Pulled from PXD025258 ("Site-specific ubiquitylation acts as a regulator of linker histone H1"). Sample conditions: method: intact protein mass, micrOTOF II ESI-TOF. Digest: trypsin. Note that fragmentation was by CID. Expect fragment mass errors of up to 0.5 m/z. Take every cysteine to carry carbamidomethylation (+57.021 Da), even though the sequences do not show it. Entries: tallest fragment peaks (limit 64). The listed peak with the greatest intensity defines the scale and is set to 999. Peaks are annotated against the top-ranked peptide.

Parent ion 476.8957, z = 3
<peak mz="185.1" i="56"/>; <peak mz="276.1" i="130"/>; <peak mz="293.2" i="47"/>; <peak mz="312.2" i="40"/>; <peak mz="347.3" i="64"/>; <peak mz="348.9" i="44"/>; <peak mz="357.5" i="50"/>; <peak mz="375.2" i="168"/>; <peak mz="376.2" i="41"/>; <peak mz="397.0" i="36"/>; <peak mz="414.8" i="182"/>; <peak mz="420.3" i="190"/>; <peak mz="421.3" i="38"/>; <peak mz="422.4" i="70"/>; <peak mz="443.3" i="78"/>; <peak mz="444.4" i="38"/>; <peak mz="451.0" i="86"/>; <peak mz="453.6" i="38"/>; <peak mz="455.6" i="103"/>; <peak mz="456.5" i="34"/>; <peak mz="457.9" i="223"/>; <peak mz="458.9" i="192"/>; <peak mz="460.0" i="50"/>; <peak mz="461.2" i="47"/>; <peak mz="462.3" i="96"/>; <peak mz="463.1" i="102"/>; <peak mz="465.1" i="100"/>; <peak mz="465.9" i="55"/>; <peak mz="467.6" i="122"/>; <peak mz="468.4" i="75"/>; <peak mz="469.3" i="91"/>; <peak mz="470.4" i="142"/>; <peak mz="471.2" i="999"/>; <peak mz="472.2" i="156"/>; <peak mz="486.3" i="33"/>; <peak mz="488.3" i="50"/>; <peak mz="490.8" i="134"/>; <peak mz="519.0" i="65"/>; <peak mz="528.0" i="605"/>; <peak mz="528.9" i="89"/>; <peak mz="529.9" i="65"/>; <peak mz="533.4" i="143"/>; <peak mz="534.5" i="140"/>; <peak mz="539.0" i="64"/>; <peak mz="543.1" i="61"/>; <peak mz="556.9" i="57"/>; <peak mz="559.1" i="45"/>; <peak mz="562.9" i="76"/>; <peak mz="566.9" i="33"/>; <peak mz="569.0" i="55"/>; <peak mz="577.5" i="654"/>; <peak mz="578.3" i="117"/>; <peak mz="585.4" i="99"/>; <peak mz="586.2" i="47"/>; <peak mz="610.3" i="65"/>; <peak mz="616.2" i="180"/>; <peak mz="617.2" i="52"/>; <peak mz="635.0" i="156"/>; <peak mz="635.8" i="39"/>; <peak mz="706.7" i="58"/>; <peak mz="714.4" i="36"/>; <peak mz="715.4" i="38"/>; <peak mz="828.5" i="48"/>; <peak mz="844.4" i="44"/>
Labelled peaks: [(276.1, "b2"), (312.2, "y2"), (347.3, "a3"), (375.2, "b3"), (376.2, "b3 M+1"), (414.8, "y6++"), (462.3, "y7-H2O++"), (470.4, "b8-H2O++ or b4-H2O"), (488.3, "b4"), (528.0, "y8++"), (577.5, "y9++"), (585.4, "y4"), (586.2, "y4 M+1"), (635.0, "y10++"), (714.4, "y5"), (715.4, "b6"), (828.5, "y6"), (844.4, "b7")]
Likeliest peptide: CDVIINELCHR - confident, 99%
Molecular formula: C58H97N19O19S2; Precursor mass error: +0.2 ppm; Bonds covered: 8 of 10; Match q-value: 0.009; Measured neutral mass: 1427.665 Da; Specificity: one end was not made by the enzyme; Order not fixed by the main ion series: L8-C9, H10-R11